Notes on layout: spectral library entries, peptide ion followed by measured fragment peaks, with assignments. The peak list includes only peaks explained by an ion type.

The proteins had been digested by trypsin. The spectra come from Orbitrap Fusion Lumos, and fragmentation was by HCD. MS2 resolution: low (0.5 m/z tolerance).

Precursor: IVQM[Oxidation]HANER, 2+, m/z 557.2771
175.12	185	y1
185.18	768	a2
213.11	455	b2
341.18	313	b3
387.17	215	y6(2+)
418.25	189	y3
451.34	569	y7(2+)
489.33	618	y4
500.90	999	y8(2+)
548.64	316	prec-H2O(2+)
626.32	913	y5
627.36	240	y5 iso1
773.42	600	y6
774.38	189	y6 iso1
901.48	866	y7
902.48	318	y7 iso1
How sure: near certain, 99%

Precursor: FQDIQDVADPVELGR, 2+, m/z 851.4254
232.18	64	y2
259.08	60	b2-NH3
276.14	179	b2
345.29	83	y3
374.20	76	b3-NH3
391.17	454	b3
392.11	71	b3 iso1
474.31	62	y4
476.28	85	a4
504.27	71	b4
653.45	41	y6-NH3
670.46	999	y6
671.44	284	y6 iso1
730.37	28	b6-NH3
747.39	25	b6
785.46	156	y7
786.46	52	y7 iso1
856.51	356	y8
857.53	119	y8 iso1
955.54	180	y9
956.51	75	y9 iso1
1070.59	330	y10
1071.58	136	y10 iso1
1180.63	41	y11-H2O
1181.59	132	y11-NH3
1182.60	62	y11-NH3 iso1
1198.65	362	y11
1199.69	195	y11 iso1
1311.80	106	y12
1312.74	57	y12 iso1
1409.75	26	y13-NH3
1426.77	246	y13
1427.76	169	y13 iso1
How sure: near certain, 99%

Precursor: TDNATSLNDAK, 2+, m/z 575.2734
189.08	220	a2
217.11	350	b2
218.13	225	y2
313.12	83	b3-H2O
331.15	304	b3
333.18	130	y3
402.24	158	b4
430.26	123	y4-NH3
447.27	234	y4
448.26	76	y4 iso1
458.43	119	y9-H2O(2+)
560.33	198	y5
561.25	75	y5 iso1
647.40	739	y6
648.37	271	y6 iso1
748.41	999	y7
749.43	453	y7 iso1
819.48	463	y8
820.48	221	y8 iso1
916.45	173	y9-NH3
917.47	85	y9-NH3 iso1
933.51	517	y9
934.52	248	y9 iso1
1031.52	82	y10-NH3
1048.58	101	y10
How sure: near certain, 99%